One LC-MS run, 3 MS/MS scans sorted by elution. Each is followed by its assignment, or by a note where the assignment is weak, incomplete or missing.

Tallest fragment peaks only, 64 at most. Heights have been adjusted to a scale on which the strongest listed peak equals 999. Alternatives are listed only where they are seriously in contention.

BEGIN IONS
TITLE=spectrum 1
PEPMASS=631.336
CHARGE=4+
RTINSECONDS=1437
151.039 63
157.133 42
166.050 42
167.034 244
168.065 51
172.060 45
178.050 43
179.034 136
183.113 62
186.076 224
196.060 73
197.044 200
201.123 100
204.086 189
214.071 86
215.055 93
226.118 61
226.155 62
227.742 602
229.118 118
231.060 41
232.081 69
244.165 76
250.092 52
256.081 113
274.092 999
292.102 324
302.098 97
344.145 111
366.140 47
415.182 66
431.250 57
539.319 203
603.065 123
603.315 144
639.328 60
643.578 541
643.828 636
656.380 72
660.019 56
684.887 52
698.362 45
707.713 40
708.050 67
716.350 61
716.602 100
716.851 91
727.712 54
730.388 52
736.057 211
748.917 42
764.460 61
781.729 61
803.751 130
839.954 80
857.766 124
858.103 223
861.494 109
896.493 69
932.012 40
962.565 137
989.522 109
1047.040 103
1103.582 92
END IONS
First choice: VSGASPGGQ[+0.9840]QRQGPPQKPPGPAGPIR
Probability correct: 0.25
Alternatives: VSGASPGGQQ[+0.9840]RQGPPQKPPGPAGPIR, probability 0.25; VSGASPGGQQRQ[+0.9840]GPPQKPPGPAGPIR, probability 0.10
Ions assigned, assuming the first: 861.494 = y9, 431.250 = y9++, 656.380 = y13++, 684.887 = y14++, 748.917 = y15++, 707.713 = y21+++, 226.118 = b3-H2O, 708.050 = y21+++ 13C

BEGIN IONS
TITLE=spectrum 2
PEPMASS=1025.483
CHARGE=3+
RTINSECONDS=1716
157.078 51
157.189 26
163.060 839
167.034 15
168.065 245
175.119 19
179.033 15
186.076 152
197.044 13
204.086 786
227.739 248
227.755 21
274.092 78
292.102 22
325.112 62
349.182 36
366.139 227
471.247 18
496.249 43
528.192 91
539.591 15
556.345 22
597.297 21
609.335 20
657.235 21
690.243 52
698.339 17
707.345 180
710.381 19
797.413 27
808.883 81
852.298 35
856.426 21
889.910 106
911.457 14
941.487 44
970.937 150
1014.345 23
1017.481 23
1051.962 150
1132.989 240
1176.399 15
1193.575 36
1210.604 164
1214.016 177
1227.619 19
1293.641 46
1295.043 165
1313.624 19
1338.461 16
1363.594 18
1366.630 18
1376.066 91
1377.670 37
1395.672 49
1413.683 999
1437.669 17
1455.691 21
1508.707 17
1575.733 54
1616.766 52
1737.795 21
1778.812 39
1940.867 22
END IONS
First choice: ATQSPSVSSSSSGAEPSTLGGGGGSPGAC[+57.0215]PALGAK
Probability correct: 0.45
Ions assigned: 556.345 = y6, 941.487 = y10, 471.247 = y10++, 1313.624 = y16, 856.426 = y20++, 1363.594 = b15

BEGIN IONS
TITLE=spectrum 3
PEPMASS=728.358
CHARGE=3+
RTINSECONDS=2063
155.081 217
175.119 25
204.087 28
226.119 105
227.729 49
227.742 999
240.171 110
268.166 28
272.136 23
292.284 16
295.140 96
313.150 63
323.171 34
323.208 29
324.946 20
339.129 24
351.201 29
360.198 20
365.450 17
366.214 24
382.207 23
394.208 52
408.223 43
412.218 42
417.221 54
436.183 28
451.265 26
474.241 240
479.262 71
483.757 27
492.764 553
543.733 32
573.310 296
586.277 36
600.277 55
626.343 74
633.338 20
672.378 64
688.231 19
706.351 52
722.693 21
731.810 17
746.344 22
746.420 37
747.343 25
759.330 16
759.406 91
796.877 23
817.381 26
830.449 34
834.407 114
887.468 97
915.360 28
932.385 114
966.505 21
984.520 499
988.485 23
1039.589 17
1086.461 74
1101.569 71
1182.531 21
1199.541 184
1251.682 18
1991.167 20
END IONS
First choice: QSGT[+79.9663]PPGVGAPGIPGASVVGGAGGR
Probability correct: 0.75
Alternatives: QS[+79.9663]GTPPGVGAPGIPGASVVGGAGGR, probability 0.20
Ions assigned, assuming the first: 175.119 = y1, 360.198 = y4, 417.221 = y5, 474.241 = y6, 573.310 = y7, 672.378 = y8, 759.406 = y9, 830.449 = y10, 887.468 = y11, 984.520 = y12, 492.764 = y12++, 1251.682 = y15, 626.343 = y15++, 932.385 = b10, 1086.461 = b12, 1199.541 = b13, 272.136 = y3-NH3, 966.505 = y12-H2O, 483.757 = y12-H2O++, 688.231 = b7-NH3, 706.351 = b8-H3PO4, 834.407 = b10-H3PO4, 915.360 = b10-NH3, 988.485 = b12-H3PO4, 1101.569 = b13-H3PO4, 155.081 = int(PG), 226.119 = int(GAP), 268.166 = int(PGI), 313.150 = int(PGAS), 351.201 = int(PPGV), 382.207 = int(PGVGA), 408.223 = int(PPGVG), 412.218 = int(PGASV), 479.262 = int(PPGVGA)

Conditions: Protein digestion was performed with trypsin. The data were collected using HCD fragmentation.